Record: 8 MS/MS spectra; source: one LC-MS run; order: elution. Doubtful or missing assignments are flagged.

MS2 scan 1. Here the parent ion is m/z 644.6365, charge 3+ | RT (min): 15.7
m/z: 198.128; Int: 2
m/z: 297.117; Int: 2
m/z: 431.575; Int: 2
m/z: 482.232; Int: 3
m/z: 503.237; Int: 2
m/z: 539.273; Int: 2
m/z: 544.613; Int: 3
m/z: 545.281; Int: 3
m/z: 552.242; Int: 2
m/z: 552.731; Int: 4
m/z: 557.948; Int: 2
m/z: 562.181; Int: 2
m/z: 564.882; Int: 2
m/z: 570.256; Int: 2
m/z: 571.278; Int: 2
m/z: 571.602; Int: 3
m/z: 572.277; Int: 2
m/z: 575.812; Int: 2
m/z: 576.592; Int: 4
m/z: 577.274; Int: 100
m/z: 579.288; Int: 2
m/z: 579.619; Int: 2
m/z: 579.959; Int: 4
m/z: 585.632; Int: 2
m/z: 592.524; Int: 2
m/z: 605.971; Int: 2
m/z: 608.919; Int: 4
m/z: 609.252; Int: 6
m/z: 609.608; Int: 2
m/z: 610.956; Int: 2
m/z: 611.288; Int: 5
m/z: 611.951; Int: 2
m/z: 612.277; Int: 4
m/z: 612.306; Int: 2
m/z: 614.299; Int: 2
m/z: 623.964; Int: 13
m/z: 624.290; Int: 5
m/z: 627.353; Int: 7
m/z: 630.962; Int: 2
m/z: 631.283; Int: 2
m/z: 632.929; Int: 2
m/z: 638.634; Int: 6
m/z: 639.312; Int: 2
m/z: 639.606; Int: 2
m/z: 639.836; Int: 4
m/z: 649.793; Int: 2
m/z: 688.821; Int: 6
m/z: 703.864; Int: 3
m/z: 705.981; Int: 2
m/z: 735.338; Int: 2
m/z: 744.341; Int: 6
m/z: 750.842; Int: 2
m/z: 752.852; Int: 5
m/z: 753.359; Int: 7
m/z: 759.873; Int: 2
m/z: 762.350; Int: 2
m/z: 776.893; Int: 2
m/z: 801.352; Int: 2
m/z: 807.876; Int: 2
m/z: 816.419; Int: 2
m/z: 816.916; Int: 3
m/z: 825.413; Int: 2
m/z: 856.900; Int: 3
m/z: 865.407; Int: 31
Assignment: TTPQQGASGPGRS(ph)PVGQAR (75%); or TTPQQGAS(ph)GPGRSPVGQAR (15%)
Assignments, assuming the first: 482.232 -> int(PQQGA) | 572.277 -> y_11-H2O++ | 575.812 -> y_12-H3PO4++ | 577.274 -> y_17+++ | 610.956 -> y_18+++ | 627.353 -> y_6 | 638.634 -> precursor-H2O+++ | 639.836 -> y_14-H3PO4++ | 688.821 -> y_14++ | 703.864 -> y_15-H3PO4++ | 744.341 -> y_15-NH3++ | 752.852 -> y_15++ | 753.359 -> b_8-H2O | 807.876 -> y_16-H2O++ | 816.419 -> y_17-H3PO4++ | 856.900 -> y_17-NH3++ | 865.407 -> y_17++

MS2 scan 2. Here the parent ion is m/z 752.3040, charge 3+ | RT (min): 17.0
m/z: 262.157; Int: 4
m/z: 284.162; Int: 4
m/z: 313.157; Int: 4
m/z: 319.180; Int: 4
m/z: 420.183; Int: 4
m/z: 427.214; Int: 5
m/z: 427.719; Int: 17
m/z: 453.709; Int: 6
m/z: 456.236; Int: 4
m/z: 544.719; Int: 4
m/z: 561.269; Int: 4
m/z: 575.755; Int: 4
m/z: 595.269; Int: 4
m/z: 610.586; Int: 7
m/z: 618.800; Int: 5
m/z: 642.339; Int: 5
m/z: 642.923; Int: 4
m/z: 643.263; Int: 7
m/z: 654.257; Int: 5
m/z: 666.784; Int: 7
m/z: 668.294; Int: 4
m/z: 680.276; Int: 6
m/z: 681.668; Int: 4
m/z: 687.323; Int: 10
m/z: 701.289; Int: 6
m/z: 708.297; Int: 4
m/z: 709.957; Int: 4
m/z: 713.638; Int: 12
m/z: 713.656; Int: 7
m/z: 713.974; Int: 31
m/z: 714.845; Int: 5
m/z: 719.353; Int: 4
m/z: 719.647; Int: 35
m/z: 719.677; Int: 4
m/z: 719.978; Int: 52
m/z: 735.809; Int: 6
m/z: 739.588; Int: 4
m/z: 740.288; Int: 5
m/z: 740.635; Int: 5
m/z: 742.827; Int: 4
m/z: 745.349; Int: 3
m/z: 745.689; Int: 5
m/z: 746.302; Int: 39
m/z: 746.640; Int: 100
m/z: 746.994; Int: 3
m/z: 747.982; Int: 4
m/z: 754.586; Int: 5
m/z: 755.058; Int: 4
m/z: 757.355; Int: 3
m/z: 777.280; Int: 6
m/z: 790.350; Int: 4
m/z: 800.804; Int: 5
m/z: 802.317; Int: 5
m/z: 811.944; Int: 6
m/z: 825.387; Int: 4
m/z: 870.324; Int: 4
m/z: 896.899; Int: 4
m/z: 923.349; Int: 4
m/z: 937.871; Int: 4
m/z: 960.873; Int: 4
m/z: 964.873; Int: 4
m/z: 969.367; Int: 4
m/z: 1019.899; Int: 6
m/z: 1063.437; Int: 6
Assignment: ESLSTHTS(ph)PSQS(ph)PNSVHGSR (40%); or ESLS(ph)THTSPSQS(ph)PNSVHGSR (15%); or ES(ph)LSTHTSPSQS(ph)PNSVHGSR (10%); or ESLSTHTS(ph)PS(ph)QSPNSVHGSR (5%)
Assignments, assuming the first: 313.157 -> y_6-NH3++ | 427.214 -> y_8++ | 456.236 -> y_4 | 642.339 -> y_6 | 666.784 -> y_12++ | 701.289 -> b_13-H3PO4++ | 719.647 -> precursor-H3PO4+++ | 719.978 -> precursor-H3PO4+++ M+1 | 746.302 -> precursor-H2O+++ | 746.640 -> precursor-NH3+++ | 800.804 -> y_14++ | 825.387 -> b_8-H3PO4 | 923.349 -> b_8 | 1063.437 -> y_19++

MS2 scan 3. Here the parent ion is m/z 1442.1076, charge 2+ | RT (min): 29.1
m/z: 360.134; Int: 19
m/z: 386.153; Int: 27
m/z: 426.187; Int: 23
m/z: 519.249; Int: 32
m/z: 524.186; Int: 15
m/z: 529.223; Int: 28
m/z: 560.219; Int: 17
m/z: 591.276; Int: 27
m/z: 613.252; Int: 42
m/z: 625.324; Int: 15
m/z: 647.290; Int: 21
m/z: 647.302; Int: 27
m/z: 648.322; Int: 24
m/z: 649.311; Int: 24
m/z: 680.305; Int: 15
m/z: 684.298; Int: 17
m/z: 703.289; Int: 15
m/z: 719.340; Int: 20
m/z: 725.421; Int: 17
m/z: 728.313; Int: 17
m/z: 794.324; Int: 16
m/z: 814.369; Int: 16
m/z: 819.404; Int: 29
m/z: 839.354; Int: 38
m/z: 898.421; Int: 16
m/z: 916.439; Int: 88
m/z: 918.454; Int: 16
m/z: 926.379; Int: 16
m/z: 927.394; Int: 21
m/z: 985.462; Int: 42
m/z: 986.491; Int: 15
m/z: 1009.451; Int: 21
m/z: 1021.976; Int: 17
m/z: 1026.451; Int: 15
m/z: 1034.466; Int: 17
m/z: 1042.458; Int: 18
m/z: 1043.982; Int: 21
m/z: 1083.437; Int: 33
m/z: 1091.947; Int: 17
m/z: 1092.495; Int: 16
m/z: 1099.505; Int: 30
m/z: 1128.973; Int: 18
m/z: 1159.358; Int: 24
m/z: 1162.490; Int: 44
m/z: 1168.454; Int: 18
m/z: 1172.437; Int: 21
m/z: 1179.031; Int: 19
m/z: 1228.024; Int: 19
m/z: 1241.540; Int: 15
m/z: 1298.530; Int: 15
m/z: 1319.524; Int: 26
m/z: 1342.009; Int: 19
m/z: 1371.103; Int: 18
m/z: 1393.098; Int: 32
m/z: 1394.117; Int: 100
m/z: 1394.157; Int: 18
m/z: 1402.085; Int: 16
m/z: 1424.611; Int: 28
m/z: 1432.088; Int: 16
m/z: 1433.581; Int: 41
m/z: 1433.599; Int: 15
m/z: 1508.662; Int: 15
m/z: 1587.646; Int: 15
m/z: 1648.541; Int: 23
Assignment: AETEEAAHSVSQEMSVNS(ph)PTAQESQR (90%)
Residues the ladder does not order: A1-E5, A6-H8, V10-S15, V16-N17, P19-A21, E23-R26
Assignments: 360.134 -> int(ETE) | 519.249 -> y_4 | 560.219 -> b_5 | 647.302 -> y_5 | 794.324 -> b_15++ | 839.354 -> b_8 | 898.421 -> y_8-H2O | 916.439 -> y_8 | 926.379 -> b_9 | 985.462 -> y_9-H3PO4 | 1042.458 -> y_19-H3PO4++ | 1083.437 -> y_9 | 1099.505 -> y_10-H3PO4 | 1162.490 -> y_21++ | 1393.098 -> precursor-H3PO4++ | 1433.599 -> precursor-NH3++ | 1587.646 -> b_15

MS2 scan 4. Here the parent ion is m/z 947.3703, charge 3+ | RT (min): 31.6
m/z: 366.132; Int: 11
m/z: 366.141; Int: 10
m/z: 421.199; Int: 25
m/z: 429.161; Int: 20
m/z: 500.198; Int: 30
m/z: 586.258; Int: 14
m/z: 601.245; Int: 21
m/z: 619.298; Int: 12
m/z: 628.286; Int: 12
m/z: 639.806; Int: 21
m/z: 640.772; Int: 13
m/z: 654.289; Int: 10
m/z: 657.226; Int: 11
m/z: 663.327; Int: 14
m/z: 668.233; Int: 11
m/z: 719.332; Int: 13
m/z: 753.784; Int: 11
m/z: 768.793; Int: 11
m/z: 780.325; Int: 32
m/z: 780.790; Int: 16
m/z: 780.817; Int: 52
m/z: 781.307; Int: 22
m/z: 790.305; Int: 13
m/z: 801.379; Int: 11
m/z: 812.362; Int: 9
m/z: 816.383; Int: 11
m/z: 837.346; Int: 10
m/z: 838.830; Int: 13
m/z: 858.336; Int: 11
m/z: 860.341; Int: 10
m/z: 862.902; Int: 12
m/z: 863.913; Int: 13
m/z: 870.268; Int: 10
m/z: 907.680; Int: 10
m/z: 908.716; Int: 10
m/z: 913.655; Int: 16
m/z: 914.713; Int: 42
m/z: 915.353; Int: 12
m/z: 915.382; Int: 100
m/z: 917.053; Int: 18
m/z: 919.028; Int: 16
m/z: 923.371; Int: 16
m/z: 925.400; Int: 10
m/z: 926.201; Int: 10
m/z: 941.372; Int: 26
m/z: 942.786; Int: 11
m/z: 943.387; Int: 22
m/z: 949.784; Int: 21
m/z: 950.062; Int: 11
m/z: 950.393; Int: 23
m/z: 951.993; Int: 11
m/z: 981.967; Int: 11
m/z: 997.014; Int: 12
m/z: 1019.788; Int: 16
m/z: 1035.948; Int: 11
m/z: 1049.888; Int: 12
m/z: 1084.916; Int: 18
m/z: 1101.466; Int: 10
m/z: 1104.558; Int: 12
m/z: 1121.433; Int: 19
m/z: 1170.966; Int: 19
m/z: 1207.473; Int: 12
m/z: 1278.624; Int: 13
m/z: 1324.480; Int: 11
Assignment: SPDEATAADQESEDDLSAS(ph)RTS(ph)LER (15%); or SPDEATAADQESEDDLS(ph)ASRTS(ph)LER (15%); or SPDEATAADQESEDDLS(ph)AS(ph)RTSLER (10%); or SPDEATAADQES(ph)EDDLSASRTS(ph)LER (10%)
Assignments, assuming the first: 421.199 -> y_6++ | 429.161 -> b_4 | 500.198 -> b_5 | 601.245 -> b_6 | 914.713 -> precursor-H3PO4+++ | 941.372 -> precursor-H2O+++ | 1084.916 -> y_18++ | 1170.966 -> y_20++

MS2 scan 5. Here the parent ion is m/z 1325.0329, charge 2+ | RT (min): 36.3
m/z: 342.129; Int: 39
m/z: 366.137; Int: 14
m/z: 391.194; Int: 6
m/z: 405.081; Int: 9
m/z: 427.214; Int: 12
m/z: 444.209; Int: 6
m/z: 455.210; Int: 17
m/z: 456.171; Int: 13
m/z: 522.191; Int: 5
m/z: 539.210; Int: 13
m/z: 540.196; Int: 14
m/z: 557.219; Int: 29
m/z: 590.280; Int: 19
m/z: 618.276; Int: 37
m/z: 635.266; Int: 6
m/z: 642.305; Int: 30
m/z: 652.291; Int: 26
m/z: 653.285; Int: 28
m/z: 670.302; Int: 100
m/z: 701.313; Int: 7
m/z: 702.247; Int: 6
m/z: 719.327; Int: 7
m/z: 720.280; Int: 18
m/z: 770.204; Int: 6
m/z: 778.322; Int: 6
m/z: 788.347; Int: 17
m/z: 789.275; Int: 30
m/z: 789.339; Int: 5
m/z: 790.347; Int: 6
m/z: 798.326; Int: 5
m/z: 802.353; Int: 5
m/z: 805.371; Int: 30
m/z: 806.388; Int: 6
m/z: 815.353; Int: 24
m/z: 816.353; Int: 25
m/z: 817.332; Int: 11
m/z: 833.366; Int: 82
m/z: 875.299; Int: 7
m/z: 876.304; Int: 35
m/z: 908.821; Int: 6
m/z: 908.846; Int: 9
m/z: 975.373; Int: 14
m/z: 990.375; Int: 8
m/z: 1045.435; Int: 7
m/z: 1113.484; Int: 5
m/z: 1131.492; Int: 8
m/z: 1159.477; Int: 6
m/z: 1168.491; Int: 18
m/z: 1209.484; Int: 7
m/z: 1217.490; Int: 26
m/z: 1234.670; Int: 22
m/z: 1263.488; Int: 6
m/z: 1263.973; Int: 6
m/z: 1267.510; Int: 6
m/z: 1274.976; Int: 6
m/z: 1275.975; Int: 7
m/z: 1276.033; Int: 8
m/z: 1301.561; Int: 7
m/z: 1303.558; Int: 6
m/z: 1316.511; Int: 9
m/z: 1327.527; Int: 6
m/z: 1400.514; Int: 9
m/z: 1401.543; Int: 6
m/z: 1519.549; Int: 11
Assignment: TNPEDIYPSNPTDDDVSSGSS(ph)SER (55%); or TNPEDIYPSNPTDDDVSSGS(ph)SSER (25%); or TNPEDIYPSNPTDDDVSSGSSS(ph)ER (10%)
Assignments, assuming the first: 342.129 -> int(PED) | 391.194 -> y_3 | 455.210 -> int(PEDI) | 456.171 -> int(NPED) | 539.210 -> b_5-H2O | 540.196 -> b_5-NH3 | 557.219 -> b_5 | 618.276 -> int(PEDIY) | 642.305 -> a_6 | 652.291 -> b_6-H2O | 670.302 -> b_6 | 702.247 -> y_6 | 789.275 -> y_7 | 805.371 -> a_7 | 815.353 -> b_7-H2O | 816.353 -> b_7-H2O M+1 | 833.366 -> b_7 | 876.304 -> y_8 | 908.846 -> y_17++ | 975.373 -> y_9 | 990.375 -> y_18++ | 1113.484 -> b_10-H2O | 1131.492 -> b_10 | 1168.491 -> y_22-H3PO4++ | 1276.033 -> precursor-H3PO4++ | 1316.511 -> precursor-NH3++

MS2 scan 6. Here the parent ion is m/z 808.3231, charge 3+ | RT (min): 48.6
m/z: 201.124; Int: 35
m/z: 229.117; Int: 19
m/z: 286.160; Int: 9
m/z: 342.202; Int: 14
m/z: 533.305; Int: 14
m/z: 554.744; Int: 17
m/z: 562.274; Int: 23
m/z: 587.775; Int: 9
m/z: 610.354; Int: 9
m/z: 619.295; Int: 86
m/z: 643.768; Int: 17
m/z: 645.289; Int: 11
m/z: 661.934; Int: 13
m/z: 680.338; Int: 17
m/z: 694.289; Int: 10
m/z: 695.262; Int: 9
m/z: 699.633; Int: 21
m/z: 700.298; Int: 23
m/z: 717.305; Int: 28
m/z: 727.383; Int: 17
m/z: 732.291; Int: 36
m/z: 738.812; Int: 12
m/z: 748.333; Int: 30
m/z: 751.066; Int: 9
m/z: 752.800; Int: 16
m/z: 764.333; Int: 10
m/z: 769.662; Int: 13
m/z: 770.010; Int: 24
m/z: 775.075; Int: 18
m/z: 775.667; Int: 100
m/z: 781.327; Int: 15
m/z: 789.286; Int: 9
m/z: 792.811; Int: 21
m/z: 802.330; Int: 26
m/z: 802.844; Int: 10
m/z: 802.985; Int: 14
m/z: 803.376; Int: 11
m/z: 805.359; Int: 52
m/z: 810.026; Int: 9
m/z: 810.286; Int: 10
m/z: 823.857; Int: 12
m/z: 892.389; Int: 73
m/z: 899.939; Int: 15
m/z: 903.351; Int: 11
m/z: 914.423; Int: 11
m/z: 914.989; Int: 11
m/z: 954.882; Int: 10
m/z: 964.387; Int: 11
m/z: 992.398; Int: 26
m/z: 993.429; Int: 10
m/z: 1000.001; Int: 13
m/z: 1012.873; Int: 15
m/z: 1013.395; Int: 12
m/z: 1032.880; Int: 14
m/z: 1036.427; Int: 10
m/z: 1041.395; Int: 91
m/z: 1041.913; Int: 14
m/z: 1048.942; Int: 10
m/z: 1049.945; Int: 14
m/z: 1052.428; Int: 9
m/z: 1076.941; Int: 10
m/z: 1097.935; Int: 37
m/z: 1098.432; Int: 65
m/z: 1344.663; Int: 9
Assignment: DLLGC(cam)FHSGTES(ph)FSGEGC(cam)QVR (55%); or DLLGC(cam)FHS(ph)GTESFSGEGC(cam)QVR (20%); or DLLGC(cam)FHSGT(ph)ESFSGEGC(cam)QVR (20%)
Assignments, assuming the first: 201.124 -> a_2 | 229.117 -> b_2 | 342.202 -> b_3 | 554.744 -> y_10-H3PO4++ | 562.274 -> y_4 | 619.295 -> y_5 | 643.768 -> b_12-H3PO4++ | 717.305 -> b_13-H3PO4++ | 732.291 -> y_19+++ | 748.333 -> y_6 | 775.667 -> precursor-H3PO4+++ | 802.330 -> precursor-H2O+++ | 805.359 -> y_7 | 892.389 -> y_8 | 992.398 -> y_18-H3PO4++ | 1012.873 -> y_17++ | 1032.880 -> y_18-NH3++ | 1041.395 -> y_18++ | 1048.942 -> y_19-H3PO4++ | 1097.935 -> y_19++ | 1098.432 -> y_19++ M+1

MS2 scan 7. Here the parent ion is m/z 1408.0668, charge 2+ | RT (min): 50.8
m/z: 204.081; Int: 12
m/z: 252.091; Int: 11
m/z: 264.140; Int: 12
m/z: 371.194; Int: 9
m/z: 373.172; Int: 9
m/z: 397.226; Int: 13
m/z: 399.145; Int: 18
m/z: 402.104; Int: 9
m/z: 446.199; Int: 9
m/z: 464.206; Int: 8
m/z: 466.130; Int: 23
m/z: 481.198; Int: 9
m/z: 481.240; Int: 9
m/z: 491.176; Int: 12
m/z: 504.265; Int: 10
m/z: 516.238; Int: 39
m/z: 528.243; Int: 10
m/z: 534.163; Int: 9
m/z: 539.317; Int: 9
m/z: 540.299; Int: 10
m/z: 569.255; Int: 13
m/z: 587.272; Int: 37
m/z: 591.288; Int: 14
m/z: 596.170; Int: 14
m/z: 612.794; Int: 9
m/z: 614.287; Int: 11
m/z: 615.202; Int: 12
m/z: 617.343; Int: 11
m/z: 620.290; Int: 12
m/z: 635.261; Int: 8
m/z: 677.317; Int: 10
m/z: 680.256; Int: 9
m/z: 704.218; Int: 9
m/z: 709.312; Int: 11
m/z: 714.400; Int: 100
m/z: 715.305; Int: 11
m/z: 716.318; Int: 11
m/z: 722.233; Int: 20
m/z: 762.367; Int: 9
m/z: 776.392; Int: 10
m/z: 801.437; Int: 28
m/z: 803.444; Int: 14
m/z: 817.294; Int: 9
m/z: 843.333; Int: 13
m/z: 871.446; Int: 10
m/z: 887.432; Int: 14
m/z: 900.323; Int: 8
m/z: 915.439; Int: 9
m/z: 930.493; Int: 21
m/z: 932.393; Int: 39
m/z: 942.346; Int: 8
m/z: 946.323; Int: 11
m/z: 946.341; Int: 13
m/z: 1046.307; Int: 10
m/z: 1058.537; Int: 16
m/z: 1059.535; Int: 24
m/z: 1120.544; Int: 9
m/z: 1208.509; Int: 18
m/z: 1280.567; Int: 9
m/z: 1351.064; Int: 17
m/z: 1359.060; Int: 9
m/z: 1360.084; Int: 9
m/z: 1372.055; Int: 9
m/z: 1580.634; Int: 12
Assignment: GFNGC(cam)DSPEPDGEDS(ph)LEQSPLLEDK (45%); or GFNGC(cam)DS(ph)PEPDGEDSLEQSPLLEDK (15%)
Assignments, assuming the first: 371.194 -> int(LEQ) | 373.172 -> y_3-H2O | 504.265 -> y_4 | 617.343 -> y_5 | 714.400 -> y_6 | 801.437 -> y_7 | 817.294 -> b_8-H2O | 946.341 -> b_9-H2O | 1058.537 -> y_9 | 1359.060 -> precursor-H3PO4++

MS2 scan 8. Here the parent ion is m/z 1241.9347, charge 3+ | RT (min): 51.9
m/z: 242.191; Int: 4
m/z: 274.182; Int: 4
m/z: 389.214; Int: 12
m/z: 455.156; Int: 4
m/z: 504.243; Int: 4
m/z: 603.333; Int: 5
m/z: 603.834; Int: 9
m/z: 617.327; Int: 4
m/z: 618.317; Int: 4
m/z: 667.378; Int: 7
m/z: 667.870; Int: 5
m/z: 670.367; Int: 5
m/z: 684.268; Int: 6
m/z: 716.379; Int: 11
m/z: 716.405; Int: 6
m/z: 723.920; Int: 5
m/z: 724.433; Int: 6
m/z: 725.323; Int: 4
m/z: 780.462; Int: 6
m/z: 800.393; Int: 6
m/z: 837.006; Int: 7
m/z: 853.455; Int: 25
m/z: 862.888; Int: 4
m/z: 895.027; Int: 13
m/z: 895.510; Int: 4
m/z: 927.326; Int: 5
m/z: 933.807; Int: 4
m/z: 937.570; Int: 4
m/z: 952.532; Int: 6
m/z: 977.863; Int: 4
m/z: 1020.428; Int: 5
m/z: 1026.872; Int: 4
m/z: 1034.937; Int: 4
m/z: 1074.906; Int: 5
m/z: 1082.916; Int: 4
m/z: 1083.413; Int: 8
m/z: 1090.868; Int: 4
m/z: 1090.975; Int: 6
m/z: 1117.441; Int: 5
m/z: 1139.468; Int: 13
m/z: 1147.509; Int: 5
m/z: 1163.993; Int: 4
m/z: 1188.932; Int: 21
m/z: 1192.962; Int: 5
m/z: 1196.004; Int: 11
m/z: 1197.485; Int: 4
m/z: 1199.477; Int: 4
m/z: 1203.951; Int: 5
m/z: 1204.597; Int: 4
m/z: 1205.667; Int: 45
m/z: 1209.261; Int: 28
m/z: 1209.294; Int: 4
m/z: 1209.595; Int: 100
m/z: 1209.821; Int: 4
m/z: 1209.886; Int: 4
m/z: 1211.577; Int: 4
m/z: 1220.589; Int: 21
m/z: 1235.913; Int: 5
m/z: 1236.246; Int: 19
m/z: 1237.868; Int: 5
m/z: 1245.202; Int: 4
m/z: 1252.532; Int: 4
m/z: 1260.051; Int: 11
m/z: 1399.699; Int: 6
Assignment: GSYM(ox)EVEDNRS(ph)QVETDDLILKPGVVHVIDVDR (60%); or GSYM(ox)EVEDNRSQVET(ph)DDLILKPGVVHVIDVDR (25%)
Assignments, assuming the first: 389.214 -> y_3 | 455.156 -> b_4 | 504.243 -> y_4 | 603.333 -> y_11++ | 617.327 -> y_5 | 667.378 -> y_12++ | 716.405 -> y_6 | 723.920 -> y_13++ | 780.462 -> y_14++ | 837.006 -> y_15++ | 853.455 -> y_7 | 927.326 -> b_8 | 952.532 -> y_8 | 1082.916 -> b_18++ | 1083.413 -> b_18++ M+1 | 1139.468 -> b_19++ | 1196.004 -> b_20++ | 1197.485 -> b_10 | 1205.667 -> y_11 | 1209.261 -> precursor-H3PO4+++ | 1209.595 -> precursor-H3PO4+++ M+1 | 1220.589 -> precursor-CH4SO+++ | 1235.913 -> precursor-H2O+++ | 1236.246 -> precursor-NH3+++ | 1260.051 -> b_21++

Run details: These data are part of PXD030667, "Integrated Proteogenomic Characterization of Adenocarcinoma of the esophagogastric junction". organism=Homo sapiens. Proteogenomic study of adenocarcinoma of the esophagogastric junction (AEG), profiling the proteome and phosphoproteome of tumor tissues and paired normal adjacent tissues from 103 untreated patients. Tumor versus normal differences and proteomic subtypes of tumors were examined. Peptides were produced with trypsin as the protease. For these measurements the instrument was autoflex.